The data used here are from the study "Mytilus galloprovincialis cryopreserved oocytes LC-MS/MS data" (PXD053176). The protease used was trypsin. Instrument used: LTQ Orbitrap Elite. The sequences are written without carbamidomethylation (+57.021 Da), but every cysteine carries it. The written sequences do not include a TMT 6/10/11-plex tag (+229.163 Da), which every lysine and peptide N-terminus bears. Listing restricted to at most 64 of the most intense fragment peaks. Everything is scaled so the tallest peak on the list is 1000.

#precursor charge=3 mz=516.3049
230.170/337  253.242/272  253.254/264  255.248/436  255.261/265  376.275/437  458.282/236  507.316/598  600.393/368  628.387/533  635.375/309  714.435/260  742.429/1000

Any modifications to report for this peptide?
No, there is none to report.

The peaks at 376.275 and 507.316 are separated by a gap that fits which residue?
Observed 131.041, residue mass 131.040, matched to methionine (M).

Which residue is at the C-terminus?
It is lysine (K).

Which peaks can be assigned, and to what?
* 230.170 = tag ion
* 376.275 = y1
* 458.282 = b2
* 507.316 = y2
* 600.393 = a4
* 628.387 = b4
* 635.375 = y3
* 714.435 = a5
* 742.429 = b5

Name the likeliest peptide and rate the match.
LDGLNVAQMK
Confidence: confident, 99%

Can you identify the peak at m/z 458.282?
The ion observed at m/z 458.282 is b2. It represents the first 2 residues (LD), charge 1+.

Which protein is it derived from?
Heat shock protein 90kDa beta (MGAL_10B072105, A0A8B6BR27), residues 62 to 71; it is shared, with other genes numbering 1.

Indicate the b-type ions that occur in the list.
b2, b4 and b5.